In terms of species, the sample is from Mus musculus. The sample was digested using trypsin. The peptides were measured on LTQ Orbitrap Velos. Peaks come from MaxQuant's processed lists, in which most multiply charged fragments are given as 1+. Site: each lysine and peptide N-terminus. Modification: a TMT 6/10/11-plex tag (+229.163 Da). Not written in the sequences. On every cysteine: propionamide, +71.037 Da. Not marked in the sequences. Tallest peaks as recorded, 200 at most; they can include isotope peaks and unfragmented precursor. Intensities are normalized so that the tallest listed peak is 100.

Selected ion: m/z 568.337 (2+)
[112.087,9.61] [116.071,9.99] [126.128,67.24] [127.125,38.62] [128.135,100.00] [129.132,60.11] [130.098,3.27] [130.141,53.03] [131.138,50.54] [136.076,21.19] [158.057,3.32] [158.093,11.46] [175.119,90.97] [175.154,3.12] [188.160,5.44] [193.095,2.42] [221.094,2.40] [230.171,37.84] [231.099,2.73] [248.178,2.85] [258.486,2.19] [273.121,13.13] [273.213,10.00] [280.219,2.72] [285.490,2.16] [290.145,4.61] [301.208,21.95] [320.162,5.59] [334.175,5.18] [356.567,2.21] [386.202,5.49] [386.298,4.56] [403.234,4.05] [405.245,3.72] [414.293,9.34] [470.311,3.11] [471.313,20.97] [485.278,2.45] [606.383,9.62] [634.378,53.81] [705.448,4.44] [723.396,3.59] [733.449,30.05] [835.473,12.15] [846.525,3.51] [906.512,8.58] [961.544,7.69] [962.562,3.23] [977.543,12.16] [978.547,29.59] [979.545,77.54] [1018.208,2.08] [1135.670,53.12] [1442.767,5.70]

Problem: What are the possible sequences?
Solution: ALGYVLDR [99%]

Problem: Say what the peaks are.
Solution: y1 +R at 175.119; y2 +D at 290.145; y3 +L at 403.234; y7 at 835.473; b1 +A at 301.208; b2 +L at 414.293; b3 +G at 471.313; b4 +Y at 634.378; b5 +V at 733.449; b6 +L at 846.525; b7 +D at 961.544; y1-NH3 at 158.093; y2-NH3 at 273.121; y3-NH3 at 386.202; y4-NH3 at 485.278; a1 at 273.213; a2 at 386.298; a4 at 606.383; a5 at 705.448; parent at 1135.670; int GY at 221.094; int GYV at 320.162; int LGY at 334.175; imm. R-NH3 at 112.087; imm. Y at 136.076; cleaved tag at 230.171; tag reporter at 126.128; tag reporter at 127.125; tag reporter at 128.135; tag reporter at 129.132; tag reporter at 130.141; tag reporter at 131.138